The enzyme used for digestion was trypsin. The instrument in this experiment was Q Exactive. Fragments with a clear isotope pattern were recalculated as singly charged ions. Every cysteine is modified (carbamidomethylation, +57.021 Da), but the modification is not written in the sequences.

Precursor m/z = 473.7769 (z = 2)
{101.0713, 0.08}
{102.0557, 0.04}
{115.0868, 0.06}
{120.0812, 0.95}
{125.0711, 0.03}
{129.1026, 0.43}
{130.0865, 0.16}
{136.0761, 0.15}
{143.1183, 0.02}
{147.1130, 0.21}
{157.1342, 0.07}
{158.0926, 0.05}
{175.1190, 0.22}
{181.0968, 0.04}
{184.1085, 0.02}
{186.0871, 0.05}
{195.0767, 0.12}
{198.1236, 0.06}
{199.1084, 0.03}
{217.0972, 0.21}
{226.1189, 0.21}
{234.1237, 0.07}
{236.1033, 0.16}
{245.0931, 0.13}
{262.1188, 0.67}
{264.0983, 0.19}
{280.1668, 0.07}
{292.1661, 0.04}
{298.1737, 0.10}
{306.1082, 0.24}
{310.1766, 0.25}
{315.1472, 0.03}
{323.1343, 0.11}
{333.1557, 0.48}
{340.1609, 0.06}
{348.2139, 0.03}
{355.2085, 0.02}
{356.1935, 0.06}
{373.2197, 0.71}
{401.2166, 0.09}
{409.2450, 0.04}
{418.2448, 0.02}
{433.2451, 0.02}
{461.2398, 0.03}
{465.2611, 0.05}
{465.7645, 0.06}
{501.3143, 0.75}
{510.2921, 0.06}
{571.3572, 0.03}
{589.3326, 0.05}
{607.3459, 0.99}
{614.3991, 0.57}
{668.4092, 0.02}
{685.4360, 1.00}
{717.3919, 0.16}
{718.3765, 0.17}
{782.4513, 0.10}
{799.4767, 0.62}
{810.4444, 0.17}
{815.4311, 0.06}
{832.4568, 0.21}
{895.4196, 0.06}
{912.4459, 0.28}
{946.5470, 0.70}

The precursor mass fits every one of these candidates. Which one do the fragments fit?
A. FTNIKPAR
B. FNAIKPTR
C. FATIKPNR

FNAIKPTR, option B. Series b and y, matched ions: 2 for A, 8 for B and 3 for C.

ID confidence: confident, 99%
Peak labels:
685.4360,y6
120.0812,Imm-F
501.3143,y4
373.2197,y3
946.5470,p
262.1188,b2
799.4767,y7
614.3991,y5
333.1557,b3
175.1190,y1
245.0931,b2-NH3
782.4513,y7-NH3
234.1237,a2
356.1935,y3-NH3
186.0871,int(NA)
158.0926,y1-NH3
465.2611,p-NH3++
181.0968,int(PT-H2O)
199.1084,int(PT)
315.1472,b3-H2O
355.2085,y3-H2O
668.4092,y6-NH3